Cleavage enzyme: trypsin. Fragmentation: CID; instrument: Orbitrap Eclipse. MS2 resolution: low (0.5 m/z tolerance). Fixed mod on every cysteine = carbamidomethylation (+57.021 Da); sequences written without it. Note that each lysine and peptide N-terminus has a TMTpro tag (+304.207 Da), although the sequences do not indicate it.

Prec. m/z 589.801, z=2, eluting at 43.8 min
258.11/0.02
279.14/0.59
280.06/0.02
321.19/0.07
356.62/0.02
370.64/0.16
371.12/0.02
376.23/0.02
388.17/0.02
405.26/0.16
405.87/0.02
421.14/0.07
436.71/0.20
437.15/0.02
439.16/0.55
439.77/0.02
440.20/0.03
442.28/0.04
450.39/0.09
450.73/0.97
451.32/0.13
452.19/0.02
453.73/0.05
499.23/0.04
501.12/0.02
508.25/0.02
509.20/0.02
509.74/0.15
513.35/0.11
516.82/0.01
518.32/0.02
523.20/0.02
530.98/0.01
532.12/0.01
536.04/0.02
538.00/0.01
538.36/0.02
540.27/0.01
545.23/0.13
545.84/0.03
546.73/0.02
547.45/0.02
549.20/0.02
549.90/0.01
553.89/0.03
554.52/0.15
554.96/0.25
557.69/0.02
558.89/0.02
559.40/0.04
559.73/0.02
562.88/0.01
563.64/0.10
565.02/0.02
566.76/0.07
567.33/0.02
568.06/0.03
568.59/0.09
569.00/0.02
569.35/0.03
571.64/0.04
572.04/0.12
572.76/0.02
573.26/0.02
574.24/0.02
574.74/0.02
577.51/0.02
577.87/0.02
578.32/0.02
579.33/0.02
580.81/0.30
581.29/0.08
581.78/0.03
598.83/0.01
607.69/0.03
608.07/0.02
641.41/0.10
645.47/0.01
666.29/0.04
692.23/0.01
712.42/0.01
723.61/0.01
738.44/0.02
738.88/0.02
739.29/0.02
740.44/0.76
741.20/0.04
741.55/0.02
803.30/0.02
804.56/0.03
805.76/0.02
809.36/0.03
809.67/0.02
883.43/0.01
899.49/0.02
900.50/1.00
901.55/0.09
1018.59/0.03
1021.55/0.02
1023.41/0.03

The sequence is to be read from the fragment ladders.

The precursor at m/z 589.801 with charge 2+ has a neutral mass of 1177.587 Da.

y ladder (C-terminus first), start = water + proton (19.018):
y2 279.14: +260.12 = tentatively E + M, or F + L/I, or L/I + M(+15.99), or P + Y, order unknown
y3 439.16: +160.02 = C(+57.02)
y5 666.29: +227.13 = tentatively A + R, or L/I + N, or Q + V, order unknown
y6 803.30: +137.01 = H
Beyond the last y ion, up to the whole peptide (MH+): 375.29 = A with the terminal +304.21

The b series goes from the N-terminus, and its starting value is a proton (1.007):
b1 376.23: +375.22 = A with the terminal +304.21
b2 513.35: +137.12 = H
b3 641.41: +128.06 = Q
b4 740.44: +99.03 = V
b5 900.50: +160.06 = C(+57.02)
MH+ minus water minus the last b ion: 260.08 = tentatively E + M, or F + L/I, or L/I + M(+15.99), or P + Y, order unknown

Reading, N- to C-terminus: AHQVC(260.12 Da) (unresolved stretches are given as masses).

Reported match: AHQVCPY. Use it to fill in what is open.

PY weighs 260.116, for the gap of 260.12.
Peptide mass: 1177.587 Da (calculated).

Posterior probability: 99%
Labelled peaks: 279.14 -> y2; 370.64 -> b4 2+; 376.23 -> b1; 421.14 -> y3-H2O; 439.16 -> y3; 450.73 -> b5 2+; 513.35 -> b2; 580.81 -> parent-H2O 2+; 641.41 -> b3; 666.29 -> y5; 740.44 -> b4; 803.30 -> y6; 900.50 -> b5; 901.55 -> b5 13C